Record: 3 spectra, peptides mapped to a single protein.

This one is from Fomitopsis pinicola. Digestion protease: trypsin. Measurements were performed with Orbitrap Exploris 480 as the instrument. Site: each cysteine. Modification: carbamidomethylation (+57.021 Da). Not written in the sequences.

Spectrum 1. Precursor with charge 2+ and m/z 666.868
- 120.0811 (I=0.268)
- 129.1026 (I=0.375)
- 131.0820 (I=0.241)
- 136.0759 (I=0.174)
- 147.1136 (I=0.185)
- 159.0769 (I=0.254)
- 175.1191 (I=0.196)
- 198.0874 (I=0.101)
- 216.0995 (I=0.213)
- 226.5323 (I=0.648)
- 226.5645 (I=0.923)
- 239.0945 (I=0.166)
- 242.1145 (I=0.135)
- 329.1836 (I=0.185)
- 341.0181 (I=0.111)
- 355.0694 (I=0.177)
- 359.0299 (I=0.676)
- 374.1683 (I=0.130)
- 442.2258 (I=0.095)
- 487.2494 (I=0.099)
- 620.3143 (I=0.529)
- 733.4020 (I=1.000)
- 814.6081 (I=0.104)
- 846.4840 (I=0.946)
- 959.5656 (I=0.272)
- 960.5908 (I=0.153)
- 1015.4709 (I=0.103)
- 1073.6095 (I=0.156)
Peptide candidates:
1. SATNILLSMNIR: 99%
Peak identities:
131.08 a2
159.08 b2
175.12 y1
198.09 TN-H2O internal
216.10 TN internal
242.11 b3-H2O
329.18 TNI internal
374.17 b4
487.25 b5
620.31 y5
733.40 y6
846.48 y7
959.57 y8
1073.61 y9

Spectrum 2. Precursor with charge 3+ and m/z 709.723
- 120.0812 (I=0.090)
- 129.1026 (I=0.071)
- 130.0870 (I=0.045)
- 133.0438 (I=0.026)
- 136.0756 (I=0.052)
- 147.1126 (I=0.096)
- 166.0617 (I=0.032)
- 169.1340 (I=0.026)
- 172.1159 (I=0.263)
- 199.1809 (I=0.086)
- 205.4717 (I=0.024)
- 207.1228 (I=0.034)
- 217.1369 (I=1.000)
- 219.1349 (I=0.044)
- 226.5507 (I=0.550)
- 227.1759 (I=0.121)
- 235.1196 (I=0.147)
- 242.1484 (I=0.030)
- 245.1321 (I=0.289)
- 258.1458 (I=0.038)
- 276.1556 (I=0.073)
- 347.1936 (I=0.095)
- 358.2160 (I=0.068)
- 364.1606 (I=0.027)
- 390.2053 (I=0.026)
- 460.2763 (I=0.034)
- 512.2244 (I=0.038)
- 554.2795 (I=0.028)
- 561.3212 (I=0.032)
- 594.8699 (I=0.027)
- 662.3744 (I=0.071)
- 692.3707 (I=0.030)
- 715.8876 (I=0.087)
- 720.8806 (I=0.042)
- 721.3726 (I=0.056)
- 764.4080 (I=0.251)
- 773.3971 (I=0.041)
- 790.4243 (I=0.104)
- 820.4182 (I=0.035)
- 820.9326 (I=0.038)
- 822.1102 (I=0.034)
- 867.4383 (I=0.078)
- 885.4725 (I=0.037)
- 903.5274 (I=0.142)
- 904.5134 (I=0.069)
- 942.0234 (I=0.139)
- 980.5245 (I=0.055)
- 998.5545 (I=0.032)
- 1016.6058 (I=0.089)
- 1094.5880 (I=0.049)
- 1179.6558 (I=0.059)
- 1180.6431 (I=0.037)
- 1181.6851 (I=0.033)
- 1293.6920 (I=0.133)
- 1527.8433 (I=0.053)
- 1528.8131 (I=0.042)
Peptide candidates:
1. MILLEPHNYIIQTTLAEK: 99%
Peak identities:
129.10 y1-H2O
130.09 y1-NH3
136.08 imm. Y
147.11 y1
199.18 IL-CO internal
207.12 PH-CO internal
217.14 a2
227.18 IL internal
235.12 PH internal
242.15 IQ internal
245.13 b2
258.15 y2-H2O
276.16 y2
347.19 y3
358.22 b3
364.16 EPH internal
460.28 y4
512.22 PHNY internal
561.32 y5
662.37 y6
715.89 y12++
764.41 y13++
773.40 y7-NH3
790.42 y7
820.42 y14-NH3++
885.47 y15++
903.53 y8
942.02 y16++
998.55 y17++
1016.61 y9
1179.66 y10
1293.69 y11
1527.84 y13

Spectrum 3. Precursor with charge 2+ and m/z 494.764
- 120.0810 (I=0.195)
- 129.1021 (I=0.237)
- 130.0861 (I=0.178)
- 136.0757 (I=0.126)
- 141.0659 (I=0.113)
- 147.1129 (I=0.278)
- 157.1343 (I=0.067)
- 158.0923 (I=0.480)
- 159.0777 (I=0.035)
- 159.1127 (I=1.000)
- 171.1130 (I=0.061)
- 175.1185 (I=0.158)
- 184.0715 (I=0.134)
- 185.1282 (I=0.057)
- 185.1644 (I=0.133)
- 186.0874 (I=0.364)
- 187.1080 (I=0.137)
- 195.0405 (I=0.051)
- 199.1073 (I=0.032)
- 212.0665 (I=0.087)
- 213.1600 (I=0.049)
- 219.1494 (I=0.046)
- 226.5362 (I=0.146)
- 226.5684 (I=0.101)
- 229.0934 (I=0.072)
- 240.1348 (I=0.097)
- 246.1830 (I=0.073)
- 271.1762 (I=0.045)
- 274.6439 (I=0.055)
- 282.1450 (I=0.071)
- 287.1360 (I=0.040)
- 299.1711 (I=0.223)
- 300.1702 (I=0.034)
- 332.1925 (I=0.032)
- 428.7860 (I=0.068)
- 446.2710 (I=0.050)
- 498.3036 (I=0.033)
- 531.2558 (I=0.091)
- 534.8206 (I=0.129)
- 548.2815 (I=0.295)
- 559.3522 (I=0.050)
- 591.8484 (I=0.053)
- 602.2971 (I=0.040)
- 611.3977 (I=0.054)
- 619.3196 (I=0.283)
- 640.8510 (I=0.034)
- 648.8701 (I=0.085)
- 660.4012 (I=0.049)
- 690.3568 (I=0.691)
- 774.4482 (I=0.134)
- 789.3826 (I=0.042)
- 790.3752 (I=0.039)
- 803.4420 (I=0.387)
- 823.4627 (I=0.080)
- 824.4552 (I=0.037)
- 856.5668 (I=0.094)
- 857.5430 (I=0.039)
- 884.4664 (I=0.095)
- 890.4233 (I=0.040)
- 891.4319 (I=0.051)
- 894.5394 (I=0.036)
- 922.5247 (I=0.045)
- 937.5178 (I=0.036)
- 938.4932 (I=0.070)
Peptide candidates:
1. NALAAPFER: 99%
Peak identities:
120.08 imm. F
157.13 AL-CO internal
158.09 a2
175.12 y1
185.13 AL internal
186.09 b2
240.13 AAP internal
271.18 a3
274.64 y4++
282.15 b3-NH3
287.14 y2-NH3
299.17 b3
531.26 y4-NH3
548.28 y4
602.30 y5-NH3
619.32 y5
690.36 y6
803.44 y7
Likely interfering peptide: VLNTLTGIR, charge 2, m/z 493.80; its peaks: b2 213.16, y4 446.27, y5 559.35, y6 660.40, y7 774.45

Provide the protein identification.
Arp2/3 complex 34 kDa subunit (FOMPIDRAFT_162548, S8DLP8, Fomitopsis schrenkii).

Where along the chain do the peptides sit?
MILLEPHNYIIQTTLAEK (1-18), SATNILLSMNIR (46-57), NALAAPFER (118-126).

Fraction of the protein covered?
Sequence coverage is 13% (39 of 306 residues).